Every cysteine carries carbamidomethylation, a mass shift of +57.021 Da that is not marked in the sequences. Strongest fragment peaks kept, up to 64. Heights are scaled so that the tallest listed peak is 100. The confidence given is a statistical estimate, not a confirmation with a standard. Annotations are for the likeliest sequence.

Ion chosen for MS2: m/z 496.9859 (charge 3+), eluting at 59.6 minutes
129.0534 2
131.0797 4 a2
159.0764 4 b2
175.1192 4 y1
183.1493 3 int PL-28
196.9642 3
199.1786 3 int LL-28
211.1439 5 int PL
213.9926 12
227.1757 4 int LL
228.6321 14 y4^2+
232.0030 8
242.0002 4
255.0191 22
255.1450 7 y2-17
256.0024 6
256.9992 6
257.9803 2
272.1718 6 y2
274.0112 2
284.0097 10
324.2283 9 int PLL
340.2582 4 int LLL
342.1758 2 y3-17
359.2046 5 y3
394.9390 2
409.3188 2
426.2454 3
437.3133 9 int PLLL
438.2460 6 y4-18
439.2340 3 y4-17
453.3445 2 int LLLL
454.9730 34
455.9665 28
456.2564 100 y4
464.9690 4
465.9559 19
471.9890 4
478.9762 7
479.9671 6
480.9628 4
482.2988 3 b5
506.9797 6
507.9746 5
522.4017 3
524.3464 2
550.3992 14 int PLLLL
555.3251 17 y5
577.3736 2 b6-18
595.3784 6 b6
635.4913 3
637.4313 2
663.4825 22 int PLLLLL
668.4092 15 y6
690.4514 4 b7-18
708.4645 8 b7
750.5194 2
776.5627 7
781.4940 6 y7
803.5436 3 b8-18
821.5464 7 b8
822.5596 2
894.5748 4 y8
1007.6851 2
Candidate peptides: {"ASPLLLLLLVPSPR": "high, 90%"}
Chemical formula: C71H125N17O17
Calculated mass: 1487.9439 Da
Observed mass: 1487.936 Da
Residues whose order the peaks leave open: A1-S2, P3-L5

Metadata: The sample comes from Homo sapiens. Proteins were digested with trypsin. Peptide fragmentation: HCD.